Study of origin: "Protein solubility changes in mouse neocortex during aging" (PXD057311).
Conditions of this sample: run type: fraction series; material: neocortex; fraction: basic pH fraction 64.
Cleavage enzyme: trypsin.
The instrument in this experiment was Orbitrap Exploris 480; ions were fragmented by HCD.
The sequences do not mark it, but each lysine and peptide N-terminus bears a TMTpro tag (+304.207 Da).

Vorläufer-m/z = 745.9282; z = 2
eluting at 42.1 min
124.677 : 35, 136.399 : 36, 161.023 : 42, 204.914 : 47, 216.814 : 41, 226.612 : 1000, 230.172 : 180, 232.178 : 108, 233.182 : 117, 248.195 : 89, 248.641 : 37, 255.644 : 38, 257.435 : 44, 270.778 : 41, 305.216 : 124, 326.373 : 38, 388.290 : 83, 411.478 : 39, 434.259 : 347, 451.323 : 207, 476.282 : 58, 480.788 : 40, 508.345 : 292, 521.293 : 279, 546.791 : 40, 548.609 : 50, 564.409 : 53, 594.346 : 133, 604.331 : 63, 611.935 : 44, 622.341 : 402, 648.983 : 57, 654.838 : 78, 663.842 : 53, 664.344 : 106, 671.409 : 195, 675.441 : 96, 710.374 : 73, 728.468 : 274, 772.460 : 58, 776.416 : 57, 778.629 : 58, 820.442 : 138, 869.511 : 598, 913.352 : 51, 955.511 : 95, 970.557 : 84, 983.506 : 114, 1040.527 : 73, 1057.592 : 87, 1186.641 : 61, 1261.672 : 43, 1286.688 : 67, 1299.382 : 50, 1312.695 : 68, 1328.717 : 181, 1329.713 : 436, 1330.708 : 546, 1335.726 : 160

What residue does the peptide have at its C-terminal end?
Lysine (K)

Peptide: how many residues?
A total of 8 residues.

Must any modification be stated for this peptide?
Modifications to report: none.

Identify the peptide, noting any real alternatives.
{"ESTPTYGK": "firm"}

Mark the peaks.
869.511 = y5 | 622.341 = b3 | 434.259 = b1 | 508.345 = y2 | 521.293 = b2 | 451.323 = y1 | 671.409 = y3 | 820.442 = b5 | 594.346 = a3 | 305.216 = cleaved tag | 983.506 = b6 | 955.511 = a6 | 1057.592 = y7 | 970.557 = y6 | 1040.527 = b7 | 604.331 = b3-H2O | 772.460 = y4

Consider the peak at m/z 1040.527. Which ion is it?
You are looking at b7 at m/z 1040.527, which corresponds to the first 7 residues (ESTPTYG), charge 1+.

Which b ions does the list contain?
b1, b2, b3, b5, b6 and b7.

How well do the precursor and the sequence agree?
The mass error is +9.7 ppm, as the calculated m/z is 745.9210.